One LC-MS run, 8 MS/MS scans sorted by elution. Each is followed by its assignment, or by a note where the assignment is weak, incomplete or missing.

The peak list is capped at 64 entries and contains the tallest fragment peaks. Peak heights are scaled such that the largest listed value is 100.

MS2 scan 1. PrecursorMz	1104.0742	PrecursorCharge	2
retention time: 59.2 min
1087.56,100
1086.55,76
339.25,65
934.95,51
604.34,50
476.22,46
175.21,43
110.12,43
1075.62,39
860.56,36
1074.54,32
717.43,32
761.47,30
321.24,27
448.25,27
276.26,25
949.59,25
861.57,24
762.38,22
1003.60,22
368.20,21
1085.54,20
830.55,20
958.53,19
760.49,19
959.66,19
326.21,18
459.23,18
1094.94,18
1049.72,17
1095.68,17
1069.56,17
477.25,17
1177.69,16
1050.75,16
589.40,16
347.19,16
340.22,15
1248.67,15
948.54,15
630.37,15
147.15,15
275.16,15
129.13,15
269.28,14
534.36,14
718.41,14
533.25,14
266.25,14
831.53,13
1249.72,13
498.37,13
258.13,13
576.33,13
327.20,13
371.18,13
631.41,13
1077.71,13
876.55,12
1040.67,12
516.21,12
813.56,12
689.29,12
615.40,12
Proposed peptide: SNHHGALLQAGATPVYLETAR selected as M+1
Probability: 98%
Other candidates: -
PTMs: none
Explained intensity: 49%
Assignments:
1087.56,100 "?"
1086.55,76 "b11+"
339.25,65 "b3+"
934.95,51 "y18++"
604.34,50 "b6+"
476.22,46 "y4+ or b4+"
175.21,43 "y1+"
110.12,43 "immonium H"
1075.62,39 "?"
860.56,36 "?"
1074.54,32 "?"
717.43,32 "b7+"
761.47,30 "?"
321.24,27 "b3-H2O+"
448.25,27 "a4+"
276.26,25 "?"
949.59,25 "?"
861.57,24 "?"
762.38,22 "?"
1003.60,22 "?"
368.20,21 "?"
1085.54,20 "?"
830.55,20 "b8+"
958.53,19 "b9+"
760.49,19 "?"
959.66,19 "?"
326.21,18 "?"
459.23,18 "b4-NH3+"
1094.94,18 "?"
1049.72,17 "y9+"
1095.68,17 "?"
1069.56,17 "b11-NH3+"
477.25,17 "?"
1177.69,16 "y11+"
1050.75,16 "?"
589.40,16 "y5+"
347.19,16 "y3+"
340.22,15 "?"
1248.67,15 "y12+"
948.54,15 "y8+"
630.37,15 "?"
147.15,15 "?"
275.16,15 "?"
129.13,15 "?"
269.28,14 "?"
534.36,14 "?"
718.41,14 "b7+ 13C"
533.25,14 "b5+"
266.25,14 "?"
831.53,13 "b8+ 13C"
1249.72,13 "y12+ 13C"
498.37,13 "?"
258.13,13 "?"
576.33,13 "a6+"
327.20,13 "?"
371.18,13 "?"
631.41,13 "?"
1077.71,13 "?"
876.55,12 "?"
1040.67,12 "?"
516.21,12 "b5-NH3+"
813.56,12 "b8-NH3+"
689.29,12 "?"
615.40,12 "?"

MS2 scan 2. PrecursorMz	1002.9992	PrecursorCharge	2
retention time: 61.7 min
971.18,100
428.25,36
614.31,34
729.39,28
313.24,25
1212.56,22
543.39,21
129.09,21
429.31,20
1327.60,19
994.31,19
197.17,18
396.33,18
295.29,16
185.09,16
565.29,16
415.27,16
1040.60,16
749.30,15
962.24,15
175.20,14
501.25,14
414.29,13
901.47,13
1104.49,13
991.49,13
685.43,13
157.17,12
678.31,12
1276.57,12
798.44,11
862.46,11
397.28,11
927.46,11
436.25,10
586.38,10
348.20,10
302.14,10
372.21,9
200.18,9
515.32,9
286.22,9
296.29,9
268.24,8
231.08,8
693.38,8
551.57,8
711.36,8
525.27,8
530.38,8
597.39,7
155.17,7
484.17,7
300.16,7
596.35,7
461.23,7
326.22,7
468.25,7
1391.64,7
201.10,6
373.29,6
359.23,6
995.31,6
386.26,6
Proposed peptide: KALTEAN(+0.98)GDIELAIENM(+15.99)R
Probability: 99%
Other candidates: -
PTMs: deamidation on N7 and oxidation on M17
Precursor error: +0.2 ppm
Explained intensity: 45%
Assignments:
971.18,100 "?"
428.25,36 "?"
614.31,34 "b6+"
729.39,28 "b7+"
313.24,25 "b3+"
1212.56,22 "?"
543.39,21 "b5+"
129.09,21 "?"
429.31,20 "?"
1327.60,19 "b13+"
994.31,19 "p-H2O++"
197.17,18 "?"
396.33,18 "b4-H2O+"
295.29,16 "b3-H2O+"
185.09,16 "?"
565.29,16 "y4+"
415.27,16 "?"
1040.60,16 "?"
749.30,15 "y6+"
962.24,15 "?"
175.20,14 "y1+"
501.25,14 "?"
414.29,13 "b4+"
901.47,13 "b9+"
1104.49,13 "y9+"
991.49,13 "y8+"
685.43,13 "?"
157.17,12 "y1-H2O+"
678.31,12 "y5+"
1276.57,12 "y11+"
798.44,11 "?"
862.46,11 "y7+"
397.28,11 "?"
927.46,11 "?"
436.25,10 "y3+"
586.38,10 "a6+"
348.20,10 "?"
302.14,10 "?"
372.21,9 "?"
200.18,9 "b2+"
515.32,9 "a5+"
286.22,9 "?"
296.29,9 "?"
268.24,8 "?"
231.08,8 "?"
693.38,8 "?"
551.57,8 "?"
711.36,8 "b7-H2O+"
525.27,8 "b5-H2O+"
530.38,8 "?"
597.39,7 "b6-NH3+"
155.17,7 "?"
484.17,7 "?"
300.16,7 "?"
596.35,7 "b6-H2O+"
461.23,7 "?"
326.22,7 "?"
468.25,7 "?"
1391.64,7 "y12+"
201.10,6 "?"
373.29,6 "?"
359.23,6 "?"
995.31,6 "?"
386.26,6 "a4+"

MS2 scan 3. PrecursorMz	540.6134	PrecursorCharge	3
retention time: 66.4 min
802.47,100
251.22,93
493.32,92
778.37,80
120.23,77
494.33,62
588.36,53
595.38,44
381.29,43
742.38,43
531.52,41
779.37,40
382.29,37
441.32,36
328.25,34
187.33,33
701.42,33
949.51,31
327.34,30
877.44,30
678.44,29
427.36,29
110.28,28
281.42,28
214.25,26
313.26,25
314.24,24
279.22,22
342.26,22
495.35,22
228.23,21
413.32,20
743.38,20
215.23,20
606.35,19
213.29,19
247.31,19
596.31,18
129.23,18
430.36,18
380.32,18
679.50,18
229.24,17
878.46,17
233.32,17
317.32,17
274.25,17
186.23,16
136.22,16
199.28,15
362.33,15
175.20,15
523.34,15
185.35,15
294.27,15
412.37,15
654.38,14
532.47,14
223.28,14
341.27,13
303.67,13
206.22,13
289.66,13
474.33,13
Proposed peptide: HINQIGDVFTLSM(+15.99)K selected as M+1
Probability: 99%
Other candidates: -
PTMs: oxidation on M13
Explained intensity: 46%
Assignments:
802.47,100 "?"
251.22,93 "b2+"
493.32,92 "b4+"
778.37,80 "b7+"
120.23,77 "immonium F"
494.33,62 "y4+"
588.36,53 "b5-H2O+"
595.38,44 "y5+"
381.29,43 "y3+"
742.38,43 "y6+"
531.52,41 "?"
779.37,40 "b7+ 13C"
382.29,37 "?"
441.32,36 "?"
328.25,34 "?"
187.33,33 "?"
701.42,33 "?"
949.51,31 "?"
327.34,30 "?"
877.44,30 "b8+"
678.44,29 "?"
427.36,29 "?"
110.28,28 "?"
281.42,28 "?"
214.25,26 "?"
313.26,25 "?"
314.24,24 "?"
279.22,22 "?"
342.26,22 "?"
495.35,22 "y4+ 13C"
228.23,21 "?"
413.32,20 "?"
743.38,20 "y6+ 13C"
215.23,20 "?"
606.35,19 "b5+"
213.29,19 "?"
247.31,19 "b4++"
596.31,18 "y5+ 13C"
129.23,18 "?"
430.36,18 "b8-H2O++"
380.32,18 "?"
679.50,18 "?"
229.24,17 "?"
878.46,17 "b8+ 13C"
233.32,17 "?"
317.32,17 "?"
274.25,17 "?"
186.23,16 "?"
136.22,16 "?"
199.28,15 "?"
362.33,15 "?"
175.20,15 "?"
523.34,15 "?"
185.35,15 "?"
294.27,15 "y2+"
412.37,15 "?"
654.38,14 "b12-H2O++"
532.47,14 "?"
223.28,14 "a2+"
341.27,13 "?"
303.67,13 "b5++"
206.22,13 "?"
289.66,13 "?"
474.33,13 "?"

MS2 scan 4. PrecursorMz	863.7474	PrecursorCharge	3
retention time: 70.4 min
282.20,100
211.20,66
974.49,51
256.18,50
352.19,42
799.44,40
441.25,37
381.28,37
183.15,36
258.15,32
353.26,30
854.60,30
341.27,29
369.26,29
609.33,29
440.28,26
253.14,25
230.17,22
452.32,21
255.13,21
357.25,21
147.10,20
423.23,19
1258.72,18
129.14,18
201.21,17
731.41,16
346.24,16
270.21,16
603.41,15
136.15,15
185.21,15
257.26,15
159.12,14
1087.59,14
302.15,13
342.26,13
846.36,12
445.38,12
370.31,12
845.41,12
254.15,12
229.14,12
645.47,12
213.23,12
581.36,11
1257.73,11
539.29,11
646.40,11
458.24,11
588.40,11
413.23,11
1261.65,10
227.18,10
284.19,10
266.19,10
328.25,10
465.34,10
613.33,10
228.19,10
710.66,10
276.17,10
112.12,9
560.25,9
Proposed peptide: (+26.02)-IAAVAEDGEPC(+57.02)VTYIGADGAGHYVK
Probability: 90%
Other candidates: -
PTMs: an acetaldehyde adduct on the N-terminus and carbamidomethylation on C11
Precursor error: -0.5 ppm
Explained intensity: 41%
Assignments:
282.20,100 "b3+"
211.20,66 "b2+"
974.49,51 "y10+"
256.18,50 "?"
352.19,42 "?"
799.44,40 "b15-H2O++"
441.25,37 "?"
381.28,37 "b4+"
183.15,36 "a2+"
258.15,32 "?"
353.26,30 "?"
854.60,30 "y16++"
341.27,29 "?"
369.26,29 "?"
609.33,29 "?"
440.28,26 "?"
253.14,25 "?"
230.17,22 "?"
452.32,21 "b5+"
255.13,21 "?"
357.25,21 "?"
147.10,20 "y1+"
423.23,19 "?"
1258.72,18 "?"
129.14,18 "y1-H2O+"
201.21,17 "?"
731.41,16 "y7+"
346.24,16 "?"
270.21,16 "?"
603.41,15 "y5+"
136.15,15 "immonium Y"
185.21,15 "?"
257.26,15 "?"
159.12,14 "?"
1087.59,14 "y11+"
302.15,13 "y5++"
342.26,13 "?"
846.36,12 "y8+"
445.38,12 "?"
370.31,12 "?"
845.41,12 "?"
254.15,12 "?"
229.14,12 "y2-NH3+"
645.47,12 "?"
213.23,12 "?"
581.36,11 "b6+"
1257.73,11 "?"
539.29,11 "?"
646.40,11 "?"
458.24,11 "?"
588.40,11 "?"
413.23,11 "?"
1261.65,10 "?"
227.18,10 "?"
284.19,10 "?"
266.19,10 "?"
328.25,10 "?"
465.34,10 "?"
613.33,10 "?"
228.19,10 "?"
710.66,10 "?"
276.17,10 "?"
112.12,9 "a1+"
560.25,9 "?"

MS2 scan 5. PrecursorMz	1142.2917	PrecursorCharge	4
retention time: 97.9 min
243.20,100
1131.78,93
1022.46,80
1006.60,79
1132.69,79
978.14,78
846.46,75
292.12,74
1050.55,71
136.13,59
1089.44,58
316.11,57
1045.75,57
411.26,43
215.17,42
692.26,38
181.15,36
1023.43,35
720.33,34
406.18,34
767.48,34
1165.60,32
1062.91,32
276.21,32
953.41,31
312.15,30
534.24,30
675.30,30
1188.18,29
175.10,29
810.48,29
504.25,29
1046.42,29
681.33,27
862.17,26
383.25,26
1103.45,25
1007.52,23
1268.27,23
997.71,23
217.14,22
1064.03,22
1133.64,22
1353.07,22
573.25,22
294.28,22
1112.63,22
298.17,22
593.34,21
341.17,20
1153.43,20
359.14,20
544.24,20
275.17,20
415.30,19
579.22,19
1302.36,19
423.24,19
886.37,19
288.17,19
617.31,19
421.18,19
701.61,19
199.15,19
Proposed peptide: TDVVNYC(+57.02)TEAPFMQTLC(+57.02)PTLVLGPGSINQAHQPDEYLETR selected as M+1
Probability: 90%
Other candidates: -
PTMs: carbamidomethylation on C7 and carbamidomethylation on C17
Explained intensity: 34%
Assignments:
243.20,100 "?"
1131.78,93 "?"
1022.46,80 "y8+"
1006.60,79 "y18++"
1132.69,79 "?"
978.14,78 "y17++"
846.46,75 "?"
292.12,74 "?"
1050.55,71 "?"
136.13,59 "immonium Y"
1089.44,58 "?"
316.11,57 "b3+"
1045.75,57 "?"
411.26,43 "?"
215.17,42 "?"
692.26,38 "b6+"
181.15,36 "?"
1023.43,35 "y8+ 13C"
720.33,34 "?"
406.18,34 "?"
767.48,34 "?"
1165.60,32 "?"
1062.91,32 "?"
276.21,32 "y2+"
953.41,31 "b8+"
312.15,30 "?"
534.24,30 "?"
675.30,30 "b6-NH3+"
1188.18,29 "?"
175.10,29 "y1+"
810.48,29 "y6+"
504.25,29 "?"
1046.42,29 "?"
681.33,27 "y5+"
862.17,26 "?"
383.25,26 "?"
1103.45,25 "?"
1007.52,23 "?"
1268.27,23 "y23++"
997.71,23 "?"
217.14,22 "b2+"
1064.03,22 "?"
1133.64,22 "?"
1353.07,22 "?"
573.25,22 "?"
294.28,22 "?"
1112.63,22 "y20++"
298.17,22 "b3-H2O+"
593.34,21 "?"
341.17,20 "y5++"
1153.43,20 "b10+"
359.14,20 "?"
544.24,20 "?"
275.17,20 "?"
415.30,19 "b4+"
579.22,19 "?"
1302.36,19 "?"
423.24,19 "?"
886.37,19 "?"
288.17,19 "a3+"
617.31,19 "?"
421.18,19 "?"
701.61,19 "?"
199.15,19 "?"

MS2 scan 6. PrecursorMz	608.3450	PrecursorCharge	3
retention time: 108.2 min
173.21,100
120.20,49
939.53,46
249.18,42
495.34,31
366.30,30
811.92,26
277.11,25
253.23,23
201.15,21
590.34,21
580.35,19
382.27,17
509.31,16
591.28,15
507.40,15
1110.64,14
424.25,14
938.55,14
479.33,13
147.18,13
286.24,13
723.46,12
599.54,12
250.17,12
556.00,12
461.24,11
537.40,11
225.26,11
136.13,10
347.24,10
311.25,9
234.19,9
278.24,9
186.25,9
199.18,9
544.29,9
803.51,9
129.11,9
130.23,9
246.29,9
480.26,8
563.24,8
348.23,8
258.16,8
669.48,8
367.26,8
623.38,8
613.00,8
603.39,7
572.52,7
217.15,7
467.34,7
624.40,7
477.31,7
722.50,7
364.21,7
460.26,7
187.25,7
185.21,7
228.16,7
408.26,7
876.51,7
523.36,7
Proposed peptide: SIN(+0.98)GLINPHWLFALVK
Probability: 80%
Other candidates: SINGLIN(+0.98)PHWLFALVK, probability 10%
Assignments for the first candidate:
173.21,100 "a2+"
120.20,49 "immonium F"
939.53,46 "?"
249.18,42 "?"
495.34,31 "?"
366.30,30 "?"
811.92,26 "y14++"
277.11,25 "?"
253.23,23 "?"
201.15,21 "b2+"
590.34,21 "?"
580.35,19 "?"
382.27,17 "?"
509.31,16 "?"
591.28,15 "?"
507.40,15 "y8++"
1110.64,14 "y9+"
424.25,14 "?"
938.55,14 "?"
479.33,13 "?"
147.18,13 "y1+"
286.24,13 "?"
723.46,12 "?"
599.54,12 "b6+"
250.17,12 "?"
556.00,12 "y9++"
461.24,11 "?"
537.40,11 "?"
225.26,11 "?"
136.13,10 "?"
347.24,10 "?"
311.25,9 "?"
234.19,9 "?"
278.24,9 "?"
186.25,9 "?"
199.18,9 "?"
544.29,9 "?"
803.51,9 "?"
129.11,9 "y1-H2O+"
130.23,9 "?"
246.29,9 "y2+"
480.26,8 "?"
563.24,8 "?"
348.23,8 "?"
258.16,8 "?"
669.48,8 "y11++"
367.26,8 "?"
623.38,8 "?"
613.00,8 "y10++"
603.39,7 "?"
572.52,7 "?"
217.15,7 "?"
467.34,7 "?"
624.40,7 "?"
477.31,7 "?"
722.50,7 "?"
364.21,7 "?"
460.26,7 "?"
187.25,7 "?"
185.21,7 "?"
228.16,7 "y2-H2O+"
408.26,7 "?"
876.51,7 "y7+"
523.36,7 "?"

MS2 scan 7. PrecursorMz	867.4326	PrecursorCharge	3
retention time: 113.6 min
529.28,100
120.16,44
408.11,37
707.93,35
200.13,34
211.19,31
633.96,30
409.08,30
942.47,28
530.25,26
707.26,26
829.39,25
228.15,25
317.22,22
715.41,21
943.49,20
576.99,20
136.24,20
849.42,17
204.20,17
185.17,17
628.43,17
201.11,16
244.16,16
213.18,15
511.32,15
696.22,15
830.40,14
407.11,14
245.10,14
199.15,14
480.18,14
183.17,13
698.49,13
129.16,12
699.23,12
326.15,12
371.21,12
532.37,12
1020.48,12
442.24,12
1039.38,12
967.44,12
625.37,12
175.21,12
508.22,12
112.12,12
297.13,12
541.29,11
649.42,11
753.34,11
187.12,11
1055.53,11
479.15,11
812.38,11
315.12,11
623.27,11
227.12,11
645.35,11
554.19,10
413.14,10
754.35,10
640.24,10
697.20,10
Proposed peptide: NIMEAHGLTNAN(+0.98)FMIINSVPDLGK
Probability: 60%
Other candidates: NIMEAHGLTNANFMIIN(+0.98)SVPDLGK, probability 20%; NIMEAHGLTN(+0.98)ANFMIINSVPDLGK, probability 10%
Same sequence; the site is what is uncertain.
Assignments for the first candidate:
529.28,100 "y5+"
120.16,44 "immonium F"
408.11,37 "?"
707.93,35 "b13++"
200.13,34 "a2+"
211.19,31 "b2-NH3+"
633.96,30 "?"
409.08,30 "?"
942.47,28 "y9+"
530.25,26 "y5+ 13C"
707.26,26 "?"
829.39,25 "y8+"
228.15,25 "b2+"
317.22,22 "y3+"
715.41,21 "y7+"
943.49,20 "?"
576.99,20 "b11++"
136.24,20 "?"
849.42,17 "b8-NH3+"
204.20,17 "y2+"
185.17,17 "?"
628.43,17 "y6+"
201.11,16 "?"
244.16,16 "?"
213.18,15 "?"
511.32,15 "y5-H2O+"
696.22,15 "?"
830.40,14 "y8+ 13C"
407.11,14 "?"
245.10,14 "?"
199.15,14 "?"
480.18,14 "?"
183.17,13 "?"
698.49,13 "?"
129.16,12 "?"
699.23,12 "?"
326.15,12 "?"
371.21,12 "?"
532.37,12 "?"
1020.48,12 "?"
442.24,12 "?"
1039.38,12 "?"
967.44,12 "b9+"
625.37,12 "b12-H2O++"
175.21,12 "?"
508.22,12 "?"
112.12,12 "?"
297.13,12 "?"
541.29,11 "b5-H2O+ or b10++"
649.42,11 "?"
753.34,11 "b7+"
187.12,11 "y2-NH3+"
1055.53,11 "y10+"
479.15,11 "?"
812.38,11 "y8-NH3+"
315.12,11 "?"
623.27,11 "?"
227.12,11 "?"
645.35,11 "?"
554.19,10 "?"
413.14,10 "?"
754.35,10 "?"
640.24,10 "?"
697.20,10 "?"

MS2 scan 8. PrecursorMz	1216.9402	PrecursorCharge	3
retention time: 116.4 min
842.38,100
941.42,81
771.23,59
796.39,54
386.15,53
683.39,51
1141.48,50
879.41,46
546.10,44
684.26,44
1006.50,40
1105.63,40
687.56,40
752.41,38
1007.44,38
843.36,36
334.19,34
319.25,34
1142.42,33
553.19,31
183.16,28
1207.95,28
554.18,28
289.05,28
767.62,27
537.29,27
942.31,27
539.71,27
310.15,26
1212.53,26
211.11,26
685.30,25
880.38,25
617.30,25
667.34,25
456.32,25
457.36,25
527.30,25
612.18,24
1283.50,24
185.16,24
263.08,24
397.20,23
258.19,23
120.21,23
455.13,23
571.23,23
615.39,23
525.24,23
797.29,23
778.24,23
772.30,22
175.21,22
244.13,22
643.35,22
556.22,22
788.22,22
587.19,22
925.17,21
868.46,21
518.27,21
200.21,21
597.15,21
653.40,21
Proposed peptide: DNRPVTLPIVFADM(+15.99)PDLAQQQAASIVASW(+31.99)FGSR
Probability: 40%
Other candidates: another sequence or form, probability 60%
Assignments:
842.38,100 "y7+"
941.42,81 "y8+"
771.23,59 "y6+"
796.39,54 "b7+"
386.15,53 "b3+"
683.39,51 "b6+"
1141.48,50 "y10+"
879.41,46 "?"
546.10,44 "?"
684.26,44 "y5+"
1006.50,40 "b9+"
1105.63,40 "b10+"
687.56,40 "?"
752.41,38 "?"
1007.44,38 "?"
843.36,36 "y7+ 13C"
334.19,34 "?"
319.25,34 "y3+"
1142.42,33 "y10+ 13C"
553.19,31 "b10++"
183.16,28 "?"
1207.95,28 "?"
554.18,28 "?"
289.05,28 "?"
767.62,27 "?"
537.29,27 "?"
942.31,27 "y8+ 13C"
539.71,27 "?"
310.15,26 "?"
1212.53,26 "y11+"
211.11,26 "?"
685.30,25 "y5+ 13C"
880.38,25 "?"
617.30,25 "?"
667.34,25 "y5-NH3+"
456.32,25 "?"
457.36,25 "?"
527.30,25 "?"
612.18,24 "?"
1283.50,24 "y12+"
185.16,24 "?"
263.08,24 "?"
397.20,23 "?"
258.19,23 "?"
120.21,23 "?"
455.13,23 "?"
571.23,23 "y10++"
615.39,23 "?"
525.24,23 "?"
797.29,23 "b7+ 13C"
778.24,23 "?"
772.30,22 "y6+ 13C"
175.21,22 "y1+"
244.13,22 "y2-H2O+"
643.35,22 "?"
556.22,22 "?"
788.22,22 "?"
587.19,22 "?"
925.17,21 "?"
868.46,21 "?"
518.27,21 "?"
200.21,21 "?"
597.15,21 "?"
653.40,21 "?"

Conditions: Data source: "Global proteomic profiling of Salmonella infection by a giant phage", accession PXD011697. The sample was prepared from Salmonella phage SPN3US. Recorded for this sample: material: cells; medium: M9CA medium with glucose. Proteins were cut into peptides with trypsin. Spectrometer: Orbitrap Fusion Lumos. Expect fragment mass errors of up to 0.5 m/z.